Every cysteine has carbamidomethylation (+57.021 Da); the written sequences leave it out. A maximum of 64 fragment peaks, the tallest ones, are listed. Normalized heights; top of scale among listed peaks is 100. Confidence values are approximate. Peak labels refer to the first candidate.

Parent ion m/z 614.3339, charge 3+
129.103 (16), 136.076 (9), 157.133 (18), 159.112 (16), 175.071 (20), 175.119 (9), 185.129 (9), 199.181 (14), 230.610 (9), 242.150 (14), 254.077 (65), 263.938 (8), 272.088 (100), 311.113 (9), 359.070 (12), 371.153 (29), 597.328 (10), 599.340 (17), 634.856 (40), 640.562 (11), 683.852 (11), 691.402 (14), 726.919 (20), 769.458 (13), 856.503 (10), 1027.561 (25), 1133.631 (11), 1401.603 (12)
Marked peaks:
mz,ion
129.10,y1-H2O
157.13,int. AL-CO
175.07,a2
185.13,int. AL
242.15,int. LAG
272.09,b3-H2O
371.15,b4-H2O
599.34,y12++
634.86,y13++
691.40,y14++
726.92,y15++
769.46,y7
856.50,y8
1027.56,y10
Best candidate: DSSVALAGIGNSIGRPQAK
Estimated probability: 90%
Lower-ranked matches: none
Calculated mass: 1839.9803 Da
Error: -0.2 ppm
Bonds covered: 7 of 18
Protein: Phosphomevalonate dehydratase large subunit (NVIE_012770, A0A060HQS0)
Organism: Nitrososphaera viennensis
Precursor neutral mass: 1839.980 Da
Order not fixed by the main ion series: D1-V4, G8-I9, G10-N11, I13-K19

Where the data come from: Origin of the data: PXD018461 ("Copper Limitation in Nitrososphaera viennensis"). The specimen is from Nitrososphaera viennensis EN76. Conditions of this sample: strain: EN76; material: cells; treatment: copper limitation (TETA chelator); time: 13 days; extract: TRIzol protein extract. Protease: trypsin. The instrument was Q Exactive Plus. Multiply charged fragments may be listed at their singly charged m/z, since the data were charge-deconvoluted.